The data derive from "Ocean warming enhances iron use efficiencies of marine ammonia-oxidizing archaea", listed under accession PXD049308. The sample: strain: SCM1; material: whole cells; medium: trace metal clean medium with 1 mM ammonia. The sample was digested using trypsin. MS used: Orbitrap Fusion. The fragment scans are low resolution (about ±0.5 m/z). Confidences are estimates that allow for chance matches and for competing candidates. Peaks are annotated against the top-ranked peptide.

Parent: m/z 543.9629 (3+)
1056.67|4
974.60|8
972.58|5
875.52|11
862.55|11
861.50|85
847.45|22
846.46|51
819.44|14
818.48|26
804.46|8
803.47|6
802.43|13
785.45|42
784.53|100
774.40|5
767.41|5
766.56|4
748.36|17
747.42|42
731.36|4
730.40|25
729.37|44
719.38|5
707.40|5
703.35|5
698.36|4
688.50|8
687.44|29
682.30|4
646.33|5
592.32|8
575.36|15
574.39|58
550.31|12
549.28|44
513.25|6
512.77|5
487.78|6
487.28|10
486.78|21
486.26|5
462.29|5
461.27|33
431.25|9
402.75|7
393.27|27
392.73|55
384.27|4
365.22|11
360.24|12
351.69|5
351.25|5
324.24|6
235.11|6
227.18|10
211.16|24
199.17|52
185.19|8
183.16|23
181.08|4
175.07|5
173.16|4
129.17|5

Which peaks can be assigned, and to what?
175.07 (y1 +R) | 360.24 (y3 +GQ) | 461.27 (y4 +T) | 574.39 (y5 +L) | 687.44 (y6 +L) | 784.53 (y7 +P) | 392.73 (y7^2) | 549.28 (b4) | 646.33 (b5 +P) | 747.42 (b6 +T) | 846.46 (b7 +V) | 1056.67 (b9 +PL) | 729.37 (b6-H2O) | 462.29 (y4 M+1) | 550.31 (b4 M+1) | 575.36 (y5 M+1) | 688.50 (y6 M+1) | 748.36 (b6 M+1) | 785.45 (y7 M+1) | 847.45 (b7 M+1)

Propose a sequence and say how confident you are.
NRYDPTVPLLTGQR (near certain)